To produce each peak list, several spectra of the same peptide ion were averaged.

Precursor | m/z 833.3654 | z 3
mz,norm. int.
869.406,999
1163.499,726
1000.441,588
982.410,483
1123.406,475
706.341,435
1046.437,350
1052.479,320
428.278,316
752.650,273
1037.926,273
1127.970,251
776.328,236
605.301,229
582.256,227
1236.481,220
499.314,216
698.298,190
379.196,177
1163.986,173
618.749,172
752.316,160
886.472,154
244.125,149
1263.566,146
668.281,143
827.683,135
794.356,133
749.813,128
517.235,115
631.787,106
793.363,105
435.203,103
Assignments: y5 = 605.301, y6 +T = 706.341, y7 +Y = 869.406, y7(2+) = 435.203, y8 +M = 1000.441, y9 +Y = 1163.499, y9(2+) = 582.256, y10(2+) +V = 631.787, y16(2+) = 982.410, y17(2+) +Q = 1046.437, y18(2+) +Y = 1127.970, y18(3+) = 752.316, b3 +TAA = 244.125, b10 = 1123.406, b11 +I = 1236.481, y17-NH3(2+) = 1037.926, b5-H2O = 517.235, parent-NH3(3+) = 827.683, y18(3+)+i = 752.650
First choice: TAAYQNDDEDIVYMYTGYTHK
ID confidence: firm, 99%
Next best: nothing close
Theoretical neutral mass: 2497.0744 Da
Intensity explained: 71%
Stretches of unproven order: T1-A3, N6-D10, G17-K21

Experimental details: The sample was prepared from Zea mays. Fragmentation technique: CID.